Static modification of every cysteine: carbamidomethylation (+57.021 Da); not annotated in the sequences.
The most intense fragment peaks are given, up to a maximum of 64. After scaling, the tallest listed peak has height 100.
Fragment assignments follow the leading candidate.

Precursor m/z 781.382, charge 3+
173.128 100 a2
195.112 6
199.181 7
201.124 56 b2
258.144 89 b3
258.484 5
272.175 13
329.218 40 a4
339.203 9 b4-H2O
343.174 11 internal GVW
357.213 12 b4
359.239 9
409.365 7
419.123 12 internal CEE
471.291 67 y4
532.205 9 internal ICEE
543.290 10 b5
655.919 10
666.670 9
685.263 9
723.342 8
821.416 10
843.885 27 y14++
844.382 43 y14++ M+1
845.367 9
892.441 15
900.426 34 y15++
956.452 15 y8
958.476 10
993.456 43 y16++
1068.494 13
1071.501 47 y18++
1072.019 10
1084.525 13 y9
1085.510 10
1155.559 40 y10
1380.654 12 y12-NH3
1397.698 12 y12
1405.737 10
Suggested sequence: SLGVWICEELAQCTSHPQVK - 99%
PTMs: only the fixed ones
Molecular formula: C101H160N28O32S2
Explained intensity: 80%
Precursor neutral mass: 2341.124 Da

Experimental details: Species: Homo sapiens. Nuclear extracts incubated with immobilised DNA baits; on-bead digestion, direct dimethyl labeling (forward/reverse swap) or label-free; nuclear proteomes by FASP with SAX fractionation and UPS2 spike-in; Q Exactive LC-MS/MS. Recorded for this sample: material: peripheral blood mononuclear cell nuclear extract; treatment: none (nuclear proteome); extract: nuclear extract, FASP digest; method: label-free, SAX fractionation; fraction: SAX pH 5. Spectra were acquired by HCD fragmentation.